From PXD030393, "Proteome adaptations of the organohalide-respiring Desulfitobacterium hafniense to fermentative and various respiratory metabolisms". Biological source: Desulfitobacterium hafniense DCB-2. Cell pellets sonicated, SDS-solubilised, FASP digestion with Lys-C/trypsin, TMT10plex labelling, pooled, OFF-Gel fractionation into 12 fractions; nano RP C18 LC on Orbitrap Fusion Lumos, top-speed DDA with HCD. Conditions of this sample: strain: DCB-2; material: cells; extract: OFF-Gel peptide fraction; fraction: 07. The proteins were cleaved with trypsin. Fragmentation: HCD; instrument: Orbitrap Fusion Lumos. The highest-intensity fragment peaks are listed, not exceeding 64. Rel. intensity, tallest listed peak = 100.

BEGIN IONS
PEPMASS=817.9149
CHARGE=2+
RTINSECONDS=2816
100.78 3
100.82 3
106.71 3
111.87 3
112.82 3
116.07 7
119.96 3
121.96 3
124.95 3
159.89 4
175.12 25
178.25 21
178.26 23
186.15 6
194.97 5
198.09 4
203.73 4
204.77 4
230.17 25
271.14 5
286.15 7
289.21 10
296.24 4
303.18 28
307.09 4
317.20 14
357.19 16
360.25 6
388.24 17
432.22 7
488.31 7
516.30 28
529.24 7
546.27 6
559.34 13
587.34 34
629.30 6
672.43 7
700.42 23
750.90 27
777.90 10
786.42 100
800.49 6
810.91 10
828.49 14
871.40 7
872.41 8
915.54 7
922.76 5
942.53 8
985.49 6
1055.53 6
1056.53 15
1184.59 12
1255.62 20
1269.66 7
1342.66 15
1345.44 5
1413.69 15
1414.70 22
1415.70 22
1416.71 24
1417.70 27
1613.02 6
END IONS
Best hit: [TMT6plex]-SAQAIQNM[Oxidation]NEQR, 99%
PTMs: a TMT 6/10/11-plex tag on the N-terminus and oxidation on M8
Theoretical neutral mass: 1633.8045 Da
Precursor error: +6.6 ppm
Explained intensity: 39%
Protein's organism: Desulfitobacterium hafniense
Neutral mass: 1633.815 Da
Stretches of unproven order: none
Interpreted peaks: 587.34 b4+, 303.18 y2+, 516.30 b3+, 230.17 tag ion, 175.12 y1+, 700.42 b5+, 388.24 b2+, 317.20 b1+, 828.49 b6+, 559.34 a4+, 289.21 a1+, 942.53 b7+, 432.22 y3+, 488.31 a3+, 672.43 a5+, 529.24 y4-NH3+, 286.15 y2-NH3+, 871.40 y7-CH4SO+, 1055.53 y9-CH4SO+, 360.25 a2+, 629.30 y5-CH4SO+, 546.27 y4+, 800.49 a6+, 271.14 AQA internal